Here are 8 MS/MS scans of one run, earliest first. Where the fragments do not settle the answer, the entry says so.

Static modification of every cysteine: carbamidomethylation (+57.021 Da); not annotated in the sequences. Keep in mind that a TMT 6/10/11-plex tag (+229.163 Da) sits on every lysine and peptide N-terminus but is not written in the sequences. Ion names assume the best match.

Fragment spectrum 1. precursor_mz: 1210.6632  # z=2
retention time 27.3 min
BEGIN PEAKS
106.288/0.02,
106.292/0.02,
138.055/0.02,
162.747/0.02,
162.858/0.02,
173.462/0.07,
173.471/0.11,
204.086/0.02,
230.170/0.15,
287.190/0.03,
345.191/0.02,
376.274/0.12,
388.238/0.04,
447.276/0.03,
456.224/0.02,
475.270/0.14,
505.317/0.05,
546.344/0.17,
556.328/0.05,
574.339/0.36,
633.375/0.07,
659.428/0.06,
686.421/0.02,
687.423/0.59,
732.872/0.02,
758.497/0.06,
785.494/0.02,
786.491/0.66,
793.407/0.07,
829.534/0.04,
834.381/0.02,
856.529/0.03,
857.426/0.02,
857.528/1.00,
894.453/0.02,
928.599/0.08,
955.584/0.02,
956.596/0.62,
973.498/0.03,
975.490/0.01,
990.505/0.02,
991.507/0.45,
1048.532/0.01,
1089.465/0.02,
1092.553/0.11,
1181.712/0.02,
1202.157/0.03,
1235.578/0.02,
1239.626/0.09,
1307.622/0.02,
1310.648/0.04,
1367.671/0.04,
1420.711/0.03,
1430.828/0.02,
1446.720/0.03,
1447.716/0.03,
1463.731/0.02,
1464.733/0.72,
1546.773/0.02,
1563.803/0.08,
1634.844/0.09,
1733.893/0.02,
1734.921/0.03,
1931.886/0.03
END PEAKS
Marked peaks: y1 +K (376.274) | y2 +E (505.317) | y3 +Q (633.375) | y4 +C (793.407) | y5 +T (894.453) | y6 +P (991.507) | y7 +T (1092.553) | y8 +F (1239.626) | y9 +A (1310.648) | y10 +G (1367.671) | y11 +P (1464.733) | y11 2+ (732.872) | y12 +V (1563.803) | y13 +A (1634.844) | y14 +V (1733.893) | b1 +G (287.190) | b2 +T (388.238) | b3 +S (475.270) | b4 +V (574.339) | b5 +L (687.423) | b6 +V (786.491) | b7 +A (857.528) | b8 +V (956.596) | b11 +PGA (1181.712) | y6-H2O (973.498) | y11-H2O (1446.720) | y11-NH3 (1447.716) | y12-NH3 (1546.773) | b4-H2O (556.328) | a3 (447.276) | a4 (546.344) | a5 (659.428) | a6 (758.497) | a7 (829.534) | a8 (928.599) | precursor-NH3 2+ (1202.157) | cleaved tag (230.170)
Match: GTSVLVAVPGAFTPTCQEK
Estimated confidence: secure
Alternatives: none in contention
Precursor error: -2.8 ppm
Precursor neutral mass: 2419.312 Da

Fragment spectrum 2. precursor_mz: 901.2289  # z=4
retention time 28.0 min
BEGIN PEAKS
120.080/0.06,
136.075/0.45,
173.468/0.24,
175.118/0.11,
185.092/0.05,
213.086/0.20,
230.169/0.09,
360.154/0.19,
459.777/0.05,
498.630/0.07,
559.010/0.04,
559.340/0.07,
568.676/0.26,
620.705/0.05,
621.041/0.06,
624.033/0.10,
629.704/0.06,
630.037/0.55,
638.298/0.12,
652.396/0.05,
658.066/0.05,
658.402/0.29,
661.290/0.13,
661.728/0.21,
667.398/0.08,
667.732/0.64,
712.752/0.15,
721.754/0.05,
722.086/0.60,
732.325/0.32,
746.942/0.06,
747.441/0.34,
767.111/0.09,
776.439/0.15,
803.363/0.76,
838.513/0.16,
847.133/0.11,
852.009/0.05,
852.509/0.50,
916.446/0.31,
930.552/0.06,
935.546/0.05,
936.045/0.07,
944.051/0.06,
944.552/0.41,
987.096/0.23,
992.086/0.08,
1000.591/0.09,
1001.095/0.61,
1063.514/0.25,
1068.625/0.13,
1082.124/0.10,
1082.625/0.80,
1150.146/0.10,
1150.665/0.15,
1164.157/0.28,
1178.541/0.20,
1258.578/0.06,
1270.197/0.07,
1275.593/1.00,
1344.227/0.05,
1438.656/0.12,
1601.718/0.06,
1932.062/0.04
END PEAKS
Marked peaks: y1 +R (175.118) | y5 (661.290) | y6 +A (732.325) | y7 +A (803.363) | y8 +I (916.446) | y9 +F (1063.514) | y10 +D (1178.541) | y11 +P (1275.593) | y11 2+ (638.298) | y12 +Y (1438.656) | y13 +Y (1601.718) | b4 2+ (459.777) | b7 2+ +SMK (747.441) | b7 3+ (498.630) | b9 2+ +PL (852.509) | b9 3+ (568.676) | b11 2+ +PS (944.552) | b11 3+ (630.037) | b12 2+ +I (1001.095) | b12 3+ (667.732) | b13 2+ +Y (1082.625) | b13 3+ (722.086) | b14 2+ +Y (1164.157) | b14 3+ (776.439) | b16 2+ +PD (1270.197) | b16 3+ (847.133) | y11-NH3 (1258.578) | b11-H2O 2+ (935.546) | b11-NH3 2+ (936.045) | b12-H2O 2+ (992.086) | int PS (185.092) | int PD (213.086) | int PDF (360.154) | imm(F) (120.080) | imm(Y) (136.075) | cleaved tag (230.169)
Match: KEMASMKPLPSIYYPDFIAANQEDR
Estimated confidence: secure
Alternatives: none in contention
Precursor error: -1.8 ppm
Precursor neutral mass: 3600.886 Da

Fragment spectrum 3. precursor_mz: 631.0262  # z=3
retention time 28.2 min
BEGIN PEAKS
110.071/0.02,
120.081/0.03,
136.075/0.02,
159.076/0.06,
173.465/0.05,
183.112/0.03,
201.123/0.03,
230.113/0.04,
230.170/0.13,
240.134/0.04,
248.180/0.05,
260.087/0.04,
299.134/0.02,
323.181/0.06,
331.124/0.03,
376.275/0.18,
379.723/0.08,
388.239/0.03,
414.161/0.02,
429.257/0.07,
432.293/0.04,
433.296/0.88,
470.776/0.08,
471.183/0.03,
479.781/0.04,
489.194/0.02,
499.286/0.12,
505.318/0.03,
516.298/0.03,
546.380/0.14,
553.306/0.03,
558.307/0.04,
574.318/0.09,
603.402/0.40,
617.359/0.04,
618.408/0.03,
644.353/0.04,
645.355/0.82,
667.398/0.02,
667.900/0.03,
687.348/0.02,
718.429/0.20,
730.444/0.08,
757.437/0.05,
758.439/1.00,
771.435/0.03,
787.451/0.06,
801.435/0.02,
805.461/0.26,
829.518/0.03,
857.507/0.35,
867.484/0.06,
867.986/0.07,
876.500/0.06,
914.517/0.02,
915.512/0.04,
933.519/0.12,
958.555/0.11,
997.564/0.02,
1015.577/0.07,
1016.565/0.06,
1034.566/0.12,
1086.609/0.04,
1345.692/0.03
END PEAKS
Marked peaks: y1 +K (376.275) | y2 +G (433.296) | y3 +L (546.380) | y4 +G (603.402) | y5 +D (718.429) | y6 +S (805.461) | y7 +A (876.500) | y8 +G (933.519) | y9 +T (1034.566) | b2 +GT (388.239) | b3 +W (574.318) | b4 +A (645.355) | b5 +I (758.439) | b6 +V (857.507) | b7 +T (958.555) | b8 +G (1015.577) | b9 +A (1086.609) | b12 +SDG (1345.692) | y6-H2O (787.451) | y8-H2O (915.512) | y9-H2O (1016.565) | b8-H2O (997.564) | a4 (617.359) | a5 (730.444) | a6 (829.518) | int TG (159.076) | int VT-H2O (183.112) | int VT (201.123) | int TGA (230.113) | int SDG (260.087) | int GASD (331.124) | cleaved tag (230.170)
Match: GTWAIVTGASDGLGK
Estimated confidence: secure
Alternatives: none in contention
Precursor error: -2.6 ppm
Precursor neutral mass: 1890.057 Da

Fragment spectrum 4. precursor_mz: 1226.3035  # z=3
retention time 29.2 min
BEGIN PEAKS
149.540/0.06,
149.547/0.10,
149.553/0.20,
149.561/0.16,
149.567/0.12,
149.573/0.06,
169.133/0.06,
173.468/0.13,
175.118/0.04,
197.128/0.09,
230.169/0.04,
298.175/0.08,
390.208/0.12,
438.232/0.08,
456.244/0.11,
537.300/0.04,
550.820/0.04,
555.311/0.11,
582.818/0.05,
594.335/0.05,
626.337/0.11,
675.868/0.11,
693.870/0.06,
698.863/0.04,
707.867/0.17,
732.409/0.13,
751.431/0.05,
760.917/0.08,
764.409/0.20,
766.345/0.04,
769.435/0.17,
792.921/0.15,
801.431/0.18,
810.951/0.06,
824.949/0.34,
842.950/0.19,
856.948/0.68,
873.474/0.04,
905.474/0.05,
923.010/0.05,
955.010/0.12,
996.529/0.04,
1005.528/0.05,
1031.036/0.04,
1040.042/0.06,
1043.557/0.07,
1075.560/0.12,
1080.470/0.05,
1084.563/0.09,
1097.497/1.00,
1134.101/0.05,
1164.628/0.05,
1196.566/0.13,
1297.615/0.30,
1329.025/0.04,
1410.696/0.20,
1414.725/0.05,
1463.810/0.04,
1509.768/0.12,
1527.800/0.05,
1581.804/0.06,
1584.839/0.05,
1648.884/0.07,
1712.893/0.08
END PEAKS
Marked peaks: y1 +R (175.118) | y3 +SQ (390.208) | y6 +FND (766.345) | y9 +PAY (1097.497) | y10 +V (1196.566) | y11 +T (1297.615) | y12 +I (1410.696) | y13 +V (1509.768) | b6 (1164.628) | b6 2+ (582.818) | b7 2+ +S (626.337) | b8 +Y (1414.725) | b8 2+ (707.867) | b9 +L (1527.800) | b9 2+ (764.409) | b10 +G (1584.839) | b10 2+ (792.921) | b11 +Q (1712.893) | b11 2+ (856.948) | b12 2+ +P (905.474) | b13 2+ +V (955.010) | b14 2+ +T (1005.528) | b16 2+ +SA (1084.563) | b17 2+ +V (1134.101) | y9-NH3 (1080.470) | b8-H2O 2+ (698.863) | b9-CH4SO (1463.810) | b11-CH4SO (1648.884) | b14-H2O 2+ (996.529) | b15-H2O 2+ (1040.042) | int PV-CO (169.133) | int PV (197.128) | int PVT (298.175) | int PVTSA (456.244) | int PVTSAV (555.311) | cleaved tag (230.169)
Match: M(ox)KETAESYLGQPVTSAVITVPAYFNDSQR
Estimated confidence: secure
Alternatives: none in contention
Precursor error: +0.7 ppm
Precursor neutral mass: 3675.889 Da

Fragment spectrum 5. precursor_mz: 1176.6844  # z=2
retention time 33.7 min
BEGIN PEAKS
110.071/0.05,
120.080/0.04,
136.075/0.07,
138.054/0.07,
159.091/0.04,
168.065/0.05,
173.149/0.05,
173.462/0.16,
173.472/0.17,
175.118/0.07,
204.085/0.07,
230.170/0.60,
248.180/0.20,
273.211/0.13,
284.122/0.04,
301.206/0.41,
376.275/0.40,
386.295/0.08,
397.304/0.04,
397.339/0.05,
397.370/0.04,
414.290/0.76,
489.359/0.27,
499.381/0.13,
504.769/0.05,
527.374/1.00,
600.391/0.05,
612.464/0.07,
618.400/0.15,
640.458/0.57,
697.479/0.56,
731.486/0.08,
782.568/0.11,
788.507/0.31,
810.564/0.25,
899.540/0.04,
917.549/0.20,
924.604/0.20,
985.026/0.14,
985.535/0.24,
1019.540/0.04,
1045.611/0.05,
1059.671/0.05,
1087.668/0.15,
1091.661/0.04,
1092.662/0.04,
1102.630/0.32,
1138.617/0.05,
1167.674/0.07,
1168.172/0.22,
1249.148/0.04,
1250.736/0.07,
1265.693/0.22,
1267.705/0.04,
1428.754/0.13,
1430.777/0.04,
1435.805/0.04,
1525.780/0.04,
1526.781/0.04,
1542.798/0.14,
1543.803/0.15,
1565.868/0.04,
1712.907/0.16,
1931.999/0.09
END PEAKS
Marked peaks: y1 +K (376.275) | y2 +L (489.359) | y3 +E (618.400) | y4 +L (731.486) | y5 +G (788.507) | y6 +E (917.549) | y7 +Q (1045.611) | y8 +G (1102.630) | y9 +Y (1265.693) | y10 +Y (1428.754) | y11 +N (1542.798) | y13 +GI (1712.907) | b1 +A (301.206) | b2 +L (414.290) | b3 +L (527.374) | b4 +I (640.458) | b5 +G (697.479) | b6 +I (810.564) | b7 +N (924.604) | b8 +Y (1087.668) | b9 +Y (1250.736) | b11 +GQ (1435.805) | y3-H2O (600.391) | y6-H2O (899.540) | y11-NH3 (1525.780) | a1 (273.211) | a2 (386.295) | a3 (499.381) | a4 (612.464) | a6 (782.568) | a8 (1059.671) | precursor-H2O 2+ (1167.674) | precursor-NH3 2+ (1168.172) | imm(Y) (136.075) | cleaved tag (230.170) | y11-NH3 13C (1526.781) | y11 13C (1543.803)
Match: ALLIGINYYGQEGLELK
Estimated confidence: secure
Alternatives: none in contention
Precursor error: +1.5 ppm
Precursor neutral mass: 2351.354 Da

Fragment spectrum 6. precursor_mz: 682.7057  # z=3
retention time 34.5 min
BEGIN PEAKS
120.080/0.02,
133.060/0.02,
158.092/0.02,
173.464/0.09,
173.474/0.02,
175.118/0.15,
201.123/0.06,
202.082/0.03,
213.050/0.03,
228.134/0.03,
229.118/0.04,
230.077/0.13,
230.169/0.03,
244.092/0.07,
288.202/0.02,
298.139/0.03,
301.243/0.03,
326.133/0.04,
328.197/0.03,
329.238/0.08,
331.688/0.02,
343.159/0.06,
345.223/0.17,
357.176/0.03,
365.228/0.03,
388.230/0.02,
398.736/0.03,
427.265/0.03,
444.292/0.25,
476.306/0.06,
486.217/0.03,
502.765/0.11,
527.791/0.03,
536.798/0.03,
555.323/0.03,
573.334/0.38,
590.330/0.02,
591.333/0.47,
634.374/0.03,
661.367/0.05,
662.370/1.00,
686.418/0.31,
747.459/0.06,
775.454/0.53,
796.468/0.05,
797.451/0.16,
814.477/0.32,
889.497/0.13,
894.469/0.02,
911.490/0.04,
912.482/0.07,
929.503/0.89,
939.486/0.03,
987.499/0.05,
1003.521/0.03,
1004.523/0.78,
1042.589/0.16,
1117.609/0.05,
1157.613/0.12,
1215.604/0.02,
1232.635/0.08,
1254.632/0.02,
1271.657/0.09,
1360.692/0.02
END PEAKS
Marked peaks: y1 +R (175.118) | y2 +I (288.202) | y3 +G (345.223) | y4 +V (444.292) | y5 +E (573.334) | y6 +L (686.418) | y7 +Q (814.477) | y8 +D (929.503) | y9 +I (1042.589) | y10 +D (1157.613) | y11 +N (1271.657) | b1 +V (329.238) | b2 +F (476.306) | b3 +D (591.333) | b4 +A (662.370) | b5 +L (775.454) | b6 +N (889.497) | b7 +D (1004.523) | b8 +I (1117.609) | b9 +D (1232.635) | b10 +Q (1360.692) | y1-NH3 (158.092) | y3-NH3 (328.197) | y4-NH3 (427.265) | y5-H2O (555.323) | y7-H2O (796.468) | y7-NH3 (797.451) | y7-H2O 2+ (398.736) | y8-H2O (911.490) | y8-NH3 (912.482) | y11-NH3 (1254.632) | b7-NH3 (987.499) | b9-NH3 (1215.604) | a1 (301.243) | a4 (634.374) | a5 (747.459) | int DI-CO (201.123) | int ND-CO (202.082) | int LN (228.134) | int DI (229.118) | int ND (230.077) | int DQ (244.092) | int LND (343.159) | int IDQ (357.176) | int DQLE (486.217) | imm(F) (120.080) | cleaved tag (230.169)
Match: VFDALNDIDQLEVGIR
Estimated confidence: secure
Alternatives: none in contention
Precursor error: -2.1 ppm
Precursor neutral mass: 2045.095 Da

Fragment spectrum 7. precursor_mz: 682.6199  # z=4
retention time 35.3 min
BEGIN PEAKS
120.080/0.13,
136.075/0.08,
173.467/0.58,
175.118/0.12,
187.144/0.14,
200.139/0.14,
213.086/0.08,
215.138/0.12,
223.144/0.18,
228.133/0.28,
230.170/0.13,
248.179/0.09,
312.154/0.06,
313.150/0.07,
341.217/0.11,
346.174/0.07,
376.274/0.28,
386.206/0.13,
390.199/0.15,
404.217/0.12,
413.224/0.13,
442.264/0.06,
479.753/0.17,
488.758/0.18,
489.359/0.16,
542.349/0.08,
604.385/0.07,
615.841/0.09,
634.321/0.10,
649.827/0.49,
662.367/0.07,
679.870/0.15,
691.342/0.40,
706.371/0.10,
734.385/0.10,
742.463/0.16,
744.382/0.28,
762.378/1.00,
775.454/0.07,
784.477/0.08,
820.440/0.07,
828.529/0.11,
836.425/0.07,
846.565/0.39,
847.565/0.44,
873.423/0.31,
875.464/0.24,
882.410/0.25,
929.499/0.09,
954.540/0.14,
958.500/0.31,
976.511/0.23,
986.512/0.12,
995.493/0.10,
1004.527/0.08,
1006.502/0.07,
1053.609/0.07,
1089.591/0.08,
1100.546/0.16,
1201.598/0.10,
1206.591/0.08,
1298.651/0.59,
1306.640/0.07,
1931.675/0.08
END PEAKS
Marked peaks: y1 +R (175.118) | y3 +TH (413.224) | y6 +SMI (744.382) | y7 +E (873.423) | y8 +L (986.512) | y9 +N (1100.546) | y10 +T (1201.598) | y11 +P (1298.651) | y11 2+ (649.827) | y12 2+ +L (706.371) | b1 +C (390.199) | b3 +PF (634.321) | b4 +G (691.342) | b5 +A (762.378) | b6 +I (875.464) | b7 +T (976.511) | b8 +I (1089.591) | b7-H2O (958.500) | a5 (734.385) | int IT-CO (187.144) | int IN-CO (200.139) | int IT (215.138) | int IN (228.133) | int PTN (313.150) | int IIN (341.217) | int TIIN (442.264) | imm(F) (120.080) | cleaved tag (230.170)
Match: CPFGAITIINLPTNLESMITHR
Estimated confidence: secure
Alternatives: none in contention
Precursor error: +2.0 ppm
Precursor neutral mass: 2726.450 Da

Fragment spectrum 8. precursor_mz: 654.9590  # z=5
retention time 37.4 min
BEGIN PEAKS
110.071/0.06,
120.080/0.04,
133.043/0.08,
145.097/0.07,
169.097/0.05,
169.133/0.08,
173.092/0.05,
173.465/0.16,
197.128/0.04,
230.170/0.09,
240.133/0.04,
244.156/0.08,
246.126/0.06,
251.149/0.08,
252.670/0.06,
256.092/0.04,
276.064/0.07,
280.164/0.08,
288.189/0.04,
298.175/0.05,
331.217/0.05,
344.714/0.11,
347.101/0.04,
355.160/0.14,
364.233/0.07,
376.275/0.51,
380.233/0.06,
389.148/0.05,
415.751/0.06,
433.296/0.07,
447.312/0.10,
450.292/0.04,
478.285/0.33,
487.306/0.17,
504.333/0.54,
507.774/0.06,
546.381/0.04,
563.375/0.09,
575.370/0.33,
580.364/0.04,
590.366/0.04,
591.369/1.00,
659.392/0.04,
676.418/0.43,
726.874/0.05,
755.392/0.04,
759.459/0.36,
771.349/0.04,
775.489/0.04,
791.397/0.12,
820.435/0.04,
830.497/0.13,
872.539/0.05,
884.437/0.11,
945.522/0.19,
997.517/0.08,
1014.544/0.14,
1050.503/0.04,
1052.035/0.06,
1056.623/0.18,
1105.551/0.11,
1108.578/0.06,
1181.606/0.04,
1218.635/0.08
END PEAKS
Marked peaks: y1 +K (376.275) | y2 +Q (504.333) | y2 2+ (252.670) | y3 +A (575.370) | y3 2+ (288.189) | y4 +T (676.418) | y5 +V (775.489) | y6 +P (872.539) | y8 +PS (1056.623) | b1 +T (331.217) | b2 +F (478.285) | b3 +L (591.369) | b5 +PA (759.459) | b6 +A (830.497) | b7 +D (945.522) | b8 +C (1105.551) | b9 +L (1218.635) | y2-NH3 (487.306) | y2-NH3 2+ (244.156) | y4-NH3 (659.392) | a2 (450.292) | a3 (563.375) | int TA-CO (145.097) | int PA (169.097) | int PV-CO (169.133) | int TA (173.092) | int PV (197.128) | int PAA (240.133) | int LH (251.149) | int DC (276.064) | int LPS-H2O (280.164) | int LPS (298.175) | int ADC (347.101) | int PAAD (355.160) | int ILH (364.233) | int DCL (389.148) | imm(H) (110.071) | imm(F) (120.080) | imm(C(cam)) (133.043) | cleaved tag (230.170)
Match: TFLPAADCLLEM(ox)MILHLPSPVTAQK
Estimated confidence: uncertain
Alternatives: TFLPAADCLLEMM(ox)ILHLPSPVTAQK (uncertain)
The doubt is over which residue is modified.
Precursor neutral mass: 3269.759 Da

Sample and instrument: The analysed material came from Thermochaetoides thermophila. The sample: strain: CGMCC 3.17990; material: mycelium; medium: CCM medium; time: 3 days growth; temperature: 30, 50 and 55 °C mixed in one TMT set; fraction: 15. Protease used: trypsin. Fragmentation: HCD; instrument: Q Exactive Plus.